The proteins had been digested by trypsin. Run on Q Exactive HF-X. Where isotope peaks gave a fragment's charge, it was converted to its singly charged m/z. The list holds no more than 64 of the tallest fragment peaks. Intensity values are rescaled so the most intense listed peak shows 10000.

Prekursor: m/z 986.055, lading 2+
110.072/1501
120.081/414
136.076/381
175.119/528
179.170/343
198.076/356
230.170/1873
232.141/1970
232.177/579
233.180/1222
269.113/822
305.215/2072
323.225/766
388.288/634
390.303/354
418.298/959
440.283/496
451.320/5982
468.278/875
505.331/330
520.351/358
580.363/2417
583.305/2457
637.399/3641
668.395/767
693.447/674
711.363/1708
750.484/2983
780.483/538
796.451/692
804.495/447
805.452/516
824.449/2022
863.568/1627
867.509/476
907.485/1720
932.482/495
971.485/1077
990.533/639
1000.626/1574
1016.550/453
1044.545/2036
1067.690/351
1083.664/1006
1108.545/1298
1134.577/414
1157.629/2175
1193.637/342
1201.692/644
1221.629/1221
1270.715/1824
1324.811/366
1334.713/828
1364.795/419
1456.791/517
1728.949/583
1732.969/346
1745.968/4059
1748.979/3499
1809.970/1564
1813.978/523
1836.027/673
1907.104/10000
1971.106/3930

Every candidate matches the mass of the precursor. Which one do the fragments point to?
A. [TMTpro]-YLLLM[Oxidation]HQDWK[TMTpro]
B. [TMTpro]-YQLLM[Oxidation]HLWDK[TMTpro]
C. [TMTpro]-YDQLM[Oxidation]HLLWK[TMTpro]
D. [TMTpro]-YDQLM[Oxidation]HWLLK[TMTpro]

The answer is C. b and y ions matched in the spectrum: 4 for A, 2 for B, 13 for C and 9 for D.

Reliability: 99%
What each peak is: imm H (110.072), imm Y (136.076), tag ion (305.215), a1 (440.283), y1 (451.320), b1 (468.278), b2 (583.305), y2 (637.399), b3 (711.363), y3 (750.484), a4 (796.451), b4 (824.449), y4 (863.568), b5-CH4SO (907.485), b5 (971.485), y5 (1000.626), b6-CH4SO (1044.545), y6-CH4SO (1083.664), b6 (1108.545), b7-CH4SO (1157.629), a7 (1193.637), b7 (1221.629), b8-CH4SO (1270.715), y8-CH4SO (1324.811), b8 (1334.713), b9-CH4SO (1456.791), prec (1971.106)